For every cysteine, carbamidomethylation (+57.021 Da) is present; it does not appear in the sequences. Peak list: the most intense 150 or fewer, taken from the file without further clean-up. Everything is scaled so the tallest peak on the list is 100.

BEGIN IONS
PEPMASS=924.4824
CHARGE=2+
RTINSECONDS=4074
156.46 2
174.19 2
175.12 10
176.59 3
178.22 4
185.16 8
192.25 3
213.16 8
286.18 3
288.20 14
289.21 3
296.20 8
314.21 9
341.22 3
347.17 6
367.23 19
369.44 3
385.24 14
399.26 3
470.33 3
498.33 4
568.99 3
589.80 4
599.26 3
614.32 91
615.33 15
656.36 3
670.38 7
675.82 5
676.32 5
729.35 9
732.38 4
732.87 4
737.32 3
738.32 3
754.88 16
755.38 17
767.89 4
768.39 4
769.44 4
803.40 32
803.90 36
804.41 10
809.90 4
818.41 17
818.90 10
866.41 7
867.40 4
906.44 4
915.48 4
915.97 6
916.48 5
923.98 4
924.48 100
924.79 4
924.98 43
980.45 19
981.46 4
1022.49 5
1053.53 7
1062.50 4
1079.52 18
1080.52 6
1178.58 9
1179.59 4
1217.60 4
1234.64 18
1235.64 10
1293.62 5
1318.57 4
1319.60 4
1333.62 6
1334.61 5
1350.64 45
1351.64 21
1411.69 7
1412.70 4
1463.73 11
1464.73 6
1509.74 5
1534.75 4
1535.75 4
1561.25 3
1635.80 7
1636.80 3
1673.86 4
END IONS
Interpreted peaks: 175.12 y1+ +R, 347.17 y3+ +GD, 614.32 y6+ +PAV, 729.35 y7+ +D, 866.41 y8+ +H, 980.45 y9+ +N, 1079.52 y10+ +V, 1178.58 y11+ +V, 589.80 y11++, 1293.62 y12+ +D, 1350.64 y13+ +G, 675.82 y13++, 1463.73 y14+ +I, 732.38 y14++, 1534.75 y15+ +A, 767.89 y15++, 1635.80 y16+ +T, 818.41 y16++, 213.16 b2+ +LV, 314.21 b3+ +T, 385.24 b4+ +A, 498.33 b5+ +I, 670.38 b7+ +GD, 769.44 b8+ +V, 1234.64 b12+, 1673.86 b17+, 1062.50 y10-NH3+, 1333.62 y13-NH3+, 809.90 y16-NH3++, 296.20 b3-H2O+, 367.23 b4-H2O+, 1217.60 b12-NH3+, 185.16 a2+, 470.33 a5+, 915.48 precursor-H2O++, 915.97 precursor-NH3++, 924.48 precursor++, 286.18 internal TAI, 615.33 y6+ isotope, 676.32 y13++ isotope, 768.39 y15++ isotope, 818.90 y16++ isotope, 916.48 precursor-NH3++ isotope, 924.98 precursor++ isotope, 981.46 y9+ isotope, 1080.52 y10+ isotope, 1179.59 y11+ isotope, 1235.64 b12+ isotope, 1351.64 y13+ isotope, 1464.73 y14+ isotope, 1535.75 y15+ isotope, 1636.80 y16+ isotope
Proposed sequence: LVTAIGDVVNHDPAVGDR
Reliability: very high, 99%
Elemental formula: C79H130N24O27 | Theoretical neutral mass: 1846.9537 Da | Precursor mass error: -1.9 ppm | Cleavages seen: 13 of 17 | Protein: Glycogen phosphorylase, muscle form (PYGM, P11217) | Position in protein: 623-640 | Protein's organism: Homo sapiens | Neutral mass: 1846.950 Da | Order not shown by the fragments: L1-V2, P13-V15, G16-D17

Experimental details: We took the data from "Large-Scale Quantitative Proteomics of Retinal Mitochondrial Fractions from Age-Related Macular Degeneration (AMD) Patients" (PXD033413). The sample was obtained from Homo sapiens. Peptides were generated by digestion with trypsin. The peptides were measured on Orbitrap Fusion Lumos.